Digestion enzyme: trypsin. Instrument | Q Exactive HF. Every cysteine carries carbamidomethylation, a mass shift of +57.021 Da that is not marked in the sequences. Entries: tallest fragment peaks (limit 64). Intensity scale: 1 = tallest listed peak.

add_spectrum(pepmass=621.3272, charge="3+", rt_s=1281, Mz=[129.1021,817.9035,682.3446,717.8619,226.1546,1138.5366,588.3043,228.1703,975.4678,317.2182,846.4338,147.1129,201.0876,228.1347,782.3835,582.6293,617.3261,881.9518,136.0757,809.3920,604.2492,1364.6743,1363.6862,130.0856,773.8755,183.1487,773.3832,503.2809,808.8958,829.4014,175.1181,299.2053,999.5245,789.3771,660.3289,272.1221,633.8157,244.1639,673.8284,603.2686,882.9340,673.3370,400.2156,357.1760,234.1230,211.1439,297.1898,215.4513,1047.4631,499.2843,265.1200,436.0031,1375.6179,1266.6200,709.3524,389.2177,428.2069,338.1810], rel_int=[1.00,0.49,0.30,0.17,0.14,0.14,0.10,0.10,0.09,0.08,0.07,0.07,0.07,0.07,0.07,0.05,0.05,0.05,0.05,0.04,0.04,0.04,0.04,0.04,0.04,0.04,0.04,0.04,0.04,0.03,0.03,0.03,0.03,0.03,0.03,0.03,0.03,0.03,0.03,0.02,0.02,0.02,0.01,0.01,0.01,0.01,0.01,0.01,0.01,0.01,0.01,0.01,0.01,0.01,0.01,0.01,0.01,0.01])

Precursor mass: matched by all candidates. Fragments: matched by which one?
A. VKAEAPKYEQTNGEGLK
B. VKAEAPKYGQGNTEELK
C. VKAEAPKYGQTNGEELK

A = VKAEAPKYEQTNGEGLK.

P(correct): 99%
Ions assigned: y1 (147.1129) | y3 (317.2182) | y5 (503.2809) | y6 (617.3261) | y8 (846.4338) | y9 (975.4678) | y10 (1138.5366) | y11 (1266.6200) | y11 2+ (633.8157) | y12 (1363.6862) | y12 2+ (682.3446) | y13 2+ (717.8619) | y14 2+ (782.3835) | y15 2+ (817.9035) | y16 2+ (881.9518) | y16 3+ (588.3043) | b2 (228.1703) | b3 (299.2053) | b5 (499.2843) | b14 2+ (773.3832) | y1-H2O (129.1021) | y1-NH3 (130.0856) | y8-NH3 (829.4014) | y12-H2O 2+ (673.3370) | y12-NH3 2+ (673.8284) | y13-NH3 2+ (709.3524) | y14-NH3 2+ (773.8755) | y15-H2O 2+ (808.8958) | y15-NH3 2+ (809.3920) | b2-NH3 (211.1439) | b9-NH3 (999.5245) | internal AE (201.0876) | internal PK (226.1546) | internal AEA (272.1221) | internal APK (297.1898) | internal GEGL (357.1760) | internal PKY (389.2177) | internal KAEA (400.2156) | immonium Y (136.0757)